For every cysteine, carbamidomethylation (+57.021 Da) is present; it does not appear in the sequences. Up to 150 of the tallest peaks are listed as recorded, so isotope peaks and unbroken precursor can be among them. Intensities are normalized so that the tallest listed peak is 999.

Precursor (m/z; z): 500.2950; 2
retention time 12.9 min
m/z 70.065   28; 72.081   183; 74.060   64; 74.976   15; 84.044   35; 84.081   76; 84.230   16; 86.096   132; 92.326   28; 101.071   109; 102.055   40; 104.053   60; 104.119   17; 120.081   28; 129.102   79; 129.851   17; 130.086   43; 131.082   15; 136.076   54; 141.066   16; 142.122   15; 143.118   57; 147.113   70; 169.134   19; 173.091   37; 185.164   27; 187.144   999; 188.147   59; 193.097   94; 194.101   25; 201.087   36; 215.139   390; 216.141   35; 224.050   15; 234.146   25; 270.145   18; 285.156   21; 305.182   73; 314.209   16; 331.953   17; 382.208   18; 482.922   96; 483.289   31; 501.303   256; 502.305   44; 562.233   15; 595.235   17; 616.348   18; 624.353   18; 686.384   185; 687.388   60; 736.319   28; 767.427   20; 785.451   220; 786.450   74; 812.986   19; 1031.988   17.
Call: TLVGQPVGTK (probable)
Formula: C44H78N12O14
Mass error: -0.6 ppm
Matched intensity: 71%
Cleavages seen: 4 of 9
Precursor neutral mass: 998.575 Da
Residues the ladder does not order: T1-L2, G4-V7, G8-T9
Ion assignments: 187.14 (a2); 215.14 (b2); 785.45 (y8); 686.38 (y7); 72.08 (Imm-V); 86.10 (Imm-L/I); 101.07 (Imm-Q); 129.10 (y1-H2O); 84.08 (Imm-K-NH3); 786.45 (y8 isotope); 305.18 (y3); 147.11 (y1); 74.06 (a1); 687.39 (y7 isotope); 188.15 (a2 isotope); 130.09 (y1-NH3); 84.04 (Imm-Q-NH3); 216.14 (b2 isotope); 483.29 (y5-H2O); 70.07 (Imm-P); 285.16 (int(VGQ)); 382.21 (int(VGQP)); 314.21 (b3)

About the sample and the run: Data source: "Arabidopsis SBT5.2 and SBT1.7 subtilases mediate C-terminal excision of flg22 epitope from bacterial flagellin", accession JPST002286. Sample conditions: organism: Arabidopsis thaliana; strain: Columbia; material: native 2D gel piece of submerged culture medium; genotype: wild type; medium: B5 liquid medium with 1% sucrose; extract: in-gel Lys-C/trypsin digest. Cleaved with trypsin. Instrument: Q Exactive (fragmentation by HCD).